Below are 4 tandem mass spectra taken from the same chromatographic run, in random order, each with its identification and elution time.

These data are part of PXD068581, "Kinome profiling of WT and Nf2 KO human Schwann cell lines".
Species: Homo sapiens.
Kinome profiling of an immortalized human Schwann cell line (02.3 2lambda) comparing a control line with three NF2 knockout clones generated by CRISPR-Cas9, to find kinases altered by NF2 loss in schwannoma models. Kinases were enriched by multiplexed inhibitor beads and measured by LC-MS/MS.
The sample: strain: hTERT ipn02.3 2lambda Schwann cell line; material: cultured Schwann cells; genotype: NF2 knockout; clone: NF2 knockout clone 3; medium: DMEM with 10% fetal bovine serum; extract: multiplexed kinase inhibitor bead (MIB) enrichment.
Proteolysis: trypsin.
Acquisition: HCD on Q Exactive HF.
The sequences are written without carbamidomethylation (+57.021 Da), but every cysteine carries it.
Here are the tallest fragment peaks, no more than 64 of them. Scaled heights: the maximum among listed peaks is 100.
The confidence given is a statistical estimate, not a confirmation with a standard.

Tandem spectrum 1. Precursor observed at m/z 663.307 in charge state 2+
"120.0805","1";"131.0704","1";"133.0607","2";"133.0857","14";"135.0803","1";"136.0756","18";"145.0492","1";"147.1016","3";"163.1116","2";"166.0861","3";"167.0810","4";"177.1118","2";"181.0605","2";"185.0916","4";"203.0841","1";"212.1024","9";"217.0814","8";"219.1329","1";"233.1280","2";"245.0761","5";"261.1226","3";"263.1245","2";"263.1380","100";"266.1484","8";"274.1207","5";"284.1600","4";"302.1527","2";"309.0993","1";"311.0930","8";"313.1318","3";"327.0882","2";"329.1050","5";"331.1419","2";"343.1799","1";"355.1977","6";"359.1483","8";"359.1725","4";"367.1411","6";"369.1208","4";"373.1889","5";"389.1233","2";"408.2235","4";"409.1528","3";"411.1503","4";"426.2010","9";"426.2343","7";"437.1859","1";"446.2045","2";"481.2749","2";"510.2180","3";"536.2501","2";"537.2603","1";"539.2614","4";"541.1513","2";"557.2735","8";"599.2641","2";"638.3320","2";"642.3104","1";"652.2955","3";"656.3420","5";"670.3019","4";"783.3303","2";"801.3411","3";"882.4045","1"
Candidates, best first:
1. DEPSVAAMVYPF (0.99)
Peaks accounted for: 166.09 = y_1+, 263.14 = y_2+, 426.20 = y_3+, 245.08 = b_2+, 599.26 = b_6+, 670.30 = b_7+, 801.34 = b_8+, 411.15 = b_4-H2O+, 510.22 = b_5-H2O+, 652.30 = b_7-H2O+, 783.33 = b_8-H2O+, 882.40 = b_9-H2O+, 217.08 = a_2+, 642.31 = a_7+, 167.08 = internal-PS-H2O, 185.09 = internal-PS, 203.08 = internal-AM, 233.13 = internal-YP-CO, 261.12 = internal-YP, 266.15 = internal-PSV-H2O, 274.12 = internal-AAM, 284.16 = internal-PSV, 302.15 = internal-AMV, 355.20 = internal-PSVA, 373.19 = internal-VAAM, 426.23 = internal-PSVAA, 557.27 = internal-PSVAAM, 120.08 = imm(F), 136.08 = imm(Y)
tR = 122.5 min

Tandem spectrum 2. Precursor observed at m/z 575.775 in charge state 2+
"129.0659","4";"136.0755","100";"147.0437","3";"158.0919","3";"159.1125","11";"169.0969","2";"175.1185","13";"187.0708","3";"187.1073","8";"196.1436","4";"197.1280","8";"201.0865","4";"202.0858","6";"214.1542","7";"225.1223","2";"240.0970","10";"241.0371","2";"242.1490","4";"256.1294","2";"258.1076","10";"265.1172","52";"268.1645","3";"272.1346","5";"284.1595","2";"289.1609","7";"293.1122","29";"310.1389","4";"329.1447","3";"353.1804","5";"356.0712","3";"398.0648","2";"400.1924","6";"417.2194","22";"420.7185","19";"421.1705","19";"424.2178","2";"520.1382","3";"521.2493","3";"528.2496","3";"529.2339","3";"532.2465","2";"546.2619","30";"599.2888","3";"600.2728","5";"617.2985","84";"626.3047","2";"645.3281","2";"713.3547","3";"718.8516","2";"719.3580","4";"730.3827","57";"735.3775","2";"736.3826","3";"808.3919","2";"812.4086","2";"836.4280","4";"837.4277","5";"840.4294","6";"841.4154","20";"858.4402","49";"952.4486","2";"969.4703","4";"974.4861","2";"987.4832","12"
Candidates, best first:
1. YEQLAEQNR (0.99)
Peaks accounted for: 175.12 = y_1+, 289.16 = y_2+, 417.22 = y_3+, 546.26 = y_4+, 617.30 = y_5+, 730.38 = y_6+, 858.44 = y_7+, 987.48 = y_8+, 293.11 = b_2+, 421.17 = b_3+, 158.09 = y_1-NH3+, 272.13 = y_2-NH3+, 400.19 = y_3-NH3+, 528.25 = y_4-H2O+, 529.23 = y_4-NH3+, 599.29 = y_5-H2O+, 600.27 = y_5-NH3+, 713.35 = y_6-NH3+, 840.43 = y_7-H2O+, 841.42 = y_7-NH3+, 420.72 = y_7-H2O++, 969.47 = y_8-H2O+, 265.12 = a_2+, 201.09 = internal-AE, 214.15 = internal-QL-CO, 240.10 = internal-EQ-H2O, 242.15 = internal-QL, 258.11 = internal-EQ, 329.14 = internal-AEQ, 136.08 = imm(Y)
tR = 38.2 min

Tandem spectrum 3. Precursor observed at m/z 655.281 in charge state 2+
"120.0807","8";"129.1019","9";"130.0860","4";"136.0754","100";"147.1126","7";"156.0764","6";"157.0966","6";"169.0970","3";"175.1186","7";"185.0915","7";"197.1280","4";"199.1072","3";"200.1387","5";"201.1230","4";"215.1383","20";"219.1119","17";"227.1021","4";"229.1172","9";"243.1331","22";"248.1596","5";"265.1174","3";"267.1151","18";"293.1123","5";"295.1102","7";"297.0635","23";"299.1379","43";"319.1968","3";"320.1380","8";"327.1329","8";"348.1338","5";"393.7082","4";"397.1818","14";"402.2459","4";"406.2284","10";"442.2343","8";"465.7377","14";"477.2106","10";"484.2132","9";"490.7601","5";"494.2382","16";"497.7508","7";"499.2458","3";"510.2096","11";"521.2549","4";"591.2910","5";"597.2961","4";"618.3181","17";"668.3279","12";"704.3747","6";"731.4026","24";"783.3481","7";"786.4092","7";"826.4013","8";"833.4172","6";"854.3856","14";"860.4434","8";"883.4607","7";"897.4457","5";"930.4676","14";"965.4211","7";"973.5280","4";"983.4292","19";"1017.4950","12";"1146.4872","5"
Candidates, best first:
1. YYEADFDSATK (0.99)
Peaks accounted for: 147.11 = y_1+, 248.16 = y_2+, 319.20 = y_3+, 406.23 = y_4+, 521.25 = y_5+, 668.33 = y_6+, 783.35 = y_7+, 854.39 = y_8+, 983.43 = y_9+, 1146.49 = y_10+, 327.13 = b_2+, 129.10 = y_1-H2O+, 130.09 = y_1-NH3+, 965.42 = y_9-H2O+, 299.14 = a_2+, 120.08 = imm(F), 136.08 = imm(Y)
tR = 52.2 min

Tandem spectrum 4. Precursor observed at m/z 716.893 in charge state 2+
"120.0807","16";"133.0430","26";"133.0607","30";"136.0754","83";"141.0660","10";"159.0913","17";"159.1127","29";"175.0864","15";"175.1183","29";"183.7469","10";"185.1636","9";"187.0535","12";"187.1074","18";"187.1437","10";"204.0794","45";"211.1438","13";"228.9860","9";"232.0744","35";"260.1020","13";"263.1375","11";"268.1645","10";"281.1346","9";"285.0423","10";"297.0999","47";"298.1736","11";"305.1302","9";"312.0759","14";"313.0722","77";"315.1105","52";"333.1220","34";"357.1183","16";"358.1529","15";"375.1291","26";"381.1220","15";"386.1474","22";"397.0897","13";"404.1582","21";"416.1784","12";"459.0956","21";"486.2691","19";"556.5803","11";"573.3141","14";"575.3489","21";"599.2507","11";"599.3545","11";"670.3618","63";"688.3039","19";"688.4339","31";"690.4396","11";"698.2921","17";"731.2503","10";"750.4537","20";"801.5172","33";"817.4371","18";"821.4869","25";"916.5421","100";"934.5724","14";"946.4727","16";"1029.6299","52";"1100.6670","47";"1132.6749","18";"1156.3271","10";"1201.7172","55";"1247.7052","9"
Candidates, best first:
1. CATAIDILTTVVR (0.99)
Peaks accounted for: 175.12 = y_1+, 575.35 = y_5+, 688.43 = y_6+, 801.52 = y_7+, 916.54 = y_8+, 1029.63 = y_9+, 1100.67 = y_10+, 1201.72 = y_11+, 232.07 = b_2+, 333.12 = b_3+, 404.16 = b_4+, 315.11 = b_3-H2O+, 386.15 = b_4-H2O+, 133.04 = a_1+, 204.08 = a_2+, 305.13 = a_3+
tR = 109.0 min